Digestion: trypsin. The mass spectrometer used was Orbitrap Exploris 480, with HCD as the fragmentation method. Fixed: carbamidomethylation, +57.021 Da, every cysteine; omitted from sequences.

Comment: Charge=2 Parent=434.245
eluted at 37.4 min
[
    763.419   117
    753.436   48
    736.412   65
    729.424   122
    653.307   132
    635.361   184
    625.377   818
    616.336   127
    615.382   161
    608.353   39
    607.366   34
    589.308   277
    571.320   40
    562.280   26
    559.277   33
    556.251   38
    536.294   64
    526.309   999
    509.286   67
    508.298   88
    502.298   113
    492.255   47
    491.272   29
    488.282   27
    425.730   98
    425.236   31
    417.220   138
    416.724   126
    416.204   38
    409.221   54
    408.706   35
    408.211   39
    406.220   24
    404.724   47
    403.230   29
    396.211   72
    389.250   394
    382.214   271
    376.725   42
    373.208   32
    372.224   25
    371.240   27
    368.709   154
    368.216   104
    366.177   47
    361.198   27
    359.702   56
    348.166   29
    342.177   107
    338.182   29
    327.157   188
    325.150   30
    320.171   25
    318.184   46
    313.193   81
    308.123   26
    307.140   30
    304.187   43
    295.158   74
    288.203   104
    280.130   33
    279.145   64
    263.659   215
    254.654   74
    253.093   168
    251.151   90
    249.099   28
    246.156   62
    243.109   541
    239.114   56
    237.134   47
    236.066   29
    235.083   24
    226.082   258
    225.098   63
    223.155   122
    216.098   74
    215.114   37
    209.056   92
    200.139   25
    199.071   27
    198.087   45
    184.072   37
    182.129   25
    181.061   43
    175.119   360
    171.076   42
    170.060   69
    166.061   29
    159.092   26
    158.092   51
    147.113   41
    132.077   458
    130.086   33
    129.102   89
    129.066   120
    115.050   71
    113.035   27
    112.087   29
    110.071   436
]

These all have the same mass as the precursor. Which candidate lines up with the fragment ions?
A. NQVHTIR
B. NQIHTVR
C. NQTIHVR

Candidate A.

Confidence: confident
Identified fragments: 175.119 = y1 +R | 288.203 = y2 +I | 389.250 = y3 +T | 526.309 = y4 +H | 263.659 = y4^2+ | 625.377 = y5 +V | 313.193 = y5^2+ | 753.436 = y6 +Q | 243.109 = b2 +NQ | 342.177 = b3 +V | 158.092 = y1-17 | 371.240 = y3-18 | 372.224 = y3-17 | 508.298 = y4-18 | 509.286 = y4-17 | 254.654 = y4-18^2+ | 607.366 = y5-18 | 608.353 = y5-17 | 304.187 = y5-18^2+ | 736.412 = y6-17 | 368.216 = y6-18^2+ | 368.709 = y6-17^2+ | 225.098 = b2-18 | 226.082 = b2-17 | 325.150 = b3-17 | 338.182 = b6-18^2+ | 215.114 = a2 | 425.236 = prec-18^2+ | 425.730 = prec-17^2+ | 237.134 = VH internal | 239.114 = HT internal | 110.071 = imm H | 112.087 = imm R-17